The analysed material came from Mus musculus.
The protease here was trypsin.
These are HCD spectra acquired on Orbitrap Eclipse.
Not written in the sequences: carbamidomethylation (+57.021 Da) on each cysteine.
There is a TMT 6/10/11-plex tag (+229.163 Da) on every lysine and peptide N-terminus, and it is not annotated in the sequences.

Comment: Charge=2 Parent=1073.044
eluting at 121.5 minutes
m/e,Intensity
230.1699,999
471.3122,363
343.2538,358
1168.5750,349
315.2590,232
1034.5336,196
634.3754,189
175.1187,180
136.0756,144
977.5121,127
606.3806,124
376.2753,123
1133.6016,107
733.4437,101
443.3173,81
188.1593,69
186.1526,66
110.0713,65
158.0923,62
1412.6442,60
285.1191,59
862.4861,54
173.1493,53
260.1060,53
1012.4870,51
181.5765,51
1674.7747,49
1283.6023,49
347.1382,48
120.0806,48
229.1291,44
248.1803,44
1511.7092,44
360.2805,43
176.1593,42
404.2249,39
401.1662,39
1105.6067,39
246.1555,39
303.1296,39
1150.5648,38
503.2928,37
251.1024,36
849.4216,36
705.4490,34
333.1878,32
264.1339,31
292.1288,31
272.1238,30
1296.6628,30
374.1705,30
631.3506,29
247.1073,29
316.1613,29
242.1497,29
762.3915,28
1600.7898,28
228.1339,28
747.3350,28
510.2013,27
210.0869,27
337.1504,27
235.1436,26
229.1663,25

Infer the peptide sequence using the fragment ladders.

The precursor sits at m/z 1073.044 with charge 2+, so the neutral mass is 2144.073 Da.

y ions in order from the C-terminus, measured from water plus a proton (19.018):
y1 175.1187: +156.1009 = R
y2 246.1555: +71.0368 = A
y3 333.1878: +87.0323 = S
y4 404.2249: +71.0371 = A
y5 503.2928: +99.0679 = V
y6 631.3506: +128.0578 = Q
y7 762.3915: +131.0409 = M
y8 849.4216: +87.0301 = S
y9 1012.4870: +163.0654 = Y
y 1168.5750: +156.0880 = a mass that would fit R, or G + V
y 1283.6023: +115.0273 = D
y 1412.6442: +129.0419 = E
y 1511.7092: +99.0650 = V
y 1674.7747: +163.0655 = Y
Delta (MH+ - last y): 470.31 = a mass that would fit L/I + Q, after taking off the terminal +229.16

b ladder, starting at 1.007 for a proton, read from the N-terminus:
b1 343.2538: +342.2465 = L/I with the terminal +229.16
b2 471.3122: +128.0584 = Q
b3 634.3754: +163.0632 = Y
b4 733.4437: +99.0683 = V
b5 862.4861: +129.0424 = E
b6 977.5121: +115.0260 = D
b7 1034.5336: +57.0215 = G
b8 1133.6016: +99.0680 = V
b9 1296.6628: +163.0612 = Y

The peptide LQYVEDGVYSMQVASAR is the match, with a theoretical mass of 2144.077 Da. The masses do not tell L from I, so that choice is not read from the ladders.

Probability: 0.99
Fragment ions:
136.0756: immonium Y
158.0923: y1-NH3
175.1187: y1
228.1339: int QV
229.1291: y2-NH3
230.1699: cleaved tag
246.1555: y2
251.1024: int YS
260.1060: int MQ
264.1339: int QY-CO
272.1238: int DGV
292.1288: int QY
315.2590: a1
316.1613: y3-NH3
333.1878: y3
343.2538: b1
347.1382: int SMQ
401.1662: int VEDG
404.2249: y4
443.3173: a2
471.3122: b2
503.2928: y5
510.2013: int YSMQ
606.3806: a3
631.3506: y6
634.3754: b3
705.4490: a4
733.4437: b4
762.3915: y7
849.4216: y8
862.4861: b5
977.5121: b6
1012.4870: y9
1034.5336: b7
1105.6067: a8
1133.6016: b8
1150.5648: y11-H2O
1168.5750: y11
1283.6023: y12
1296.6628: b9
1412.6442: y13
1511.7092: y14
1674.7747: y15